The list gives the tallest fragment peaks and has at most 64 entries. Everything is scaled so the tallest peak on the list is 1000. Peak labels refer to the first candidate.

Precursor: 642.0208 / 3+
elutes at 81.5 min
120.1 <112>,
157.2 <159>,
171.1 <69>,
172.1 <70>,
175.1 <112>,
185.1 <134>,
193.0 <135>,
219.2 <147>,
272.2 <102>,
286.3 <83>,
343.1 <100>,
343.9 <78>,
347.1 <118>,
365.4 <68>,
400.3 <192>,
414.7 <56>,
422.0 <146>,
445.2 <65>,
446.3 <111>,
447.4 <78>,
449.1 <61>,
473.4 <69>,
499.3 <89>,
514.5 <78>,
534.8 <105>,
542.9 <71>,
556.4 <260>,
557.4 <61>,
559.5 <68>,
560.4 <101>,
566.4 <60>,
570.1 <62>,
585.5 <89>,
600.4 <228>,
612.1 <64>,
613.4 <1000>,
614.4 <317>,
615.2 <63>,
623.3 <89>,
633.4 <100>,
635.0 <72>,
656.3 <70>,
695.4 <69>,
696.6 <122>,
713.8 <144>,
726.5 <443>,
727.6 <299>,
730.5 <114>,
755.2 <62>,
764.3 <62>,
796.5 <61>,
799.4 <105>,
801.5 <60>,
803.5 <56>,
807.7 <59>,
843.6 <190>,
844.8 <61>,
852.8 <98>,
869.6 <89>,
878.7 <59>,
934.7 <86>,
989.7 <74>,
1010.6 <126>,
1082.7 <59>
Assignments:
  120.1 a1
  157.2 y1-H2O
  172.1 y3^2
  175.1 y1
  219.2 b2
  272.2 y2
  347.1 b3
  400.3 y4
  446.3 b4
  499.3 y5
  556.4 y6
  557.4 y6+i
  559.5 b5
  613.4 y7
  614.4 y7+i
  656.3 b13^2
  713.8 b15^2
  726.5 y8
  730.5 b7
  843.6 b8
  1010.6 y11
What it could be:
  M[Oxidation]AQVLGNLAGNLIGGVGAPR - 99%
Formula: C82H142N26O25S; Calculated monoisotopic mass: 1923.0360 Da; Cleavages seen: 15 of 19; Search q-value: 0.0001; Protein match: ATP synthase gamma chain (atpG, A9W2R2); Residues the ladder does not order: M1-A2, G6-N7, G10-L12

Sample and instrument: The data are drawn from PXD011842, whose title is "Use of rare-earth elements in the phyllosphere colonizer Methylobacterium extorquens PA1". Organism: Methylorubrum extorquens PA1. Conditions of this sample: strain: PA1; material: bacterial cells. The protein sample was treated with trypsin for digestion. Spectra were recorded on Orbitrap Fusion using HCD fragmentation. Fragment m/z values are accurate only to about 0.5.